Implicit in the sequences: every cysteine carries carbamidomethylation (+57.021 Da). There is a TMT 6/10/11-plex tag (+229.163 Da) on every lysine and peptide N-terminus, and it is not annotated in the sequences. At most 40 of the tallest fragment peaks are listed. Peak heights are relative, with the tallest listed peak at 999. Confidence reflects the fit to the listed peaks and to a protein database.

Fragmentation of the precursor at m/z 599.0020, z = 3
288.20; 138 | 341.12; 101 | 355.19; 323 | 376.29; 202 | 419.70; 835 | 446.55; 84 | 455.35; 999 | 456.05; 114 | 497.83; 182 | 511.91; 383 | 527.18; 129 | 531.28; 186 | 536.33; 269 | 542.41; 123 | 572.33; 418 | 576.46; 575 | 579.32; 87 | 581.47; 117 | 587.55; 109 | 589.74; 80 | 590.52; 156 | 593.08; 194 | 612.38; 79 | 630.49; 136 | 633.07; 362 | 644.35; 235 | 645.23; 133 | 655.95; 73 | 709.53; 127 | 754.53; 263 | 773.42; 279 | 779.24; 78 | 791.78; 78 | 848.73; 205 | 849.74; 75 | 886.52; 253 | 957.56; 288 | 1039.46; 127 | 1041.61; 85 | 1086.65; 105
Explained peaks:
288.20 → y2 +IR
531.28 → y4 +NE
644.35 → y5 +I
773.42 → y6 +E
886.52 → y7 +L
957.56 → y8 +A
1086.65 → y9 +E
612.38 → y10^2 +H
572.33 → b4
709.53 → b5 +H
355.19 → b5^2
419.70 → b6^2 +E
455.35 → b7^2 +A
511.91 → b8^2 +L
576.46 → b9^2 +E
633.07 → b10^2 +I
754.53 → b12^2 +NE
593.08 → parent-18^3
Candidates, best first:
1. ISAAHEALEINEIR 0.99
Modified residues: only the fixed ones | Mass error: +0.2 ppm | Backbone bonds with an ion: 8 of 13 | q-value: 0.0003 | Protein match: Suppressor of tumorigenicity 7 protein (ST7, Q9NRC1) | Protein positions: 203-216 | Measured neutral mass: 1793.984 Da | Order not fixed by the main ion series: I1-A4, N11-E12, I13-R14

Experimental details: The sample derives from Homo sapiens. The digest was prepared with trypsin. The mass spectrometer used was Orbitrap Fusion, with CID as the fragmentation method. Fragment masses are of low resolution, good to about 0.5 m/z.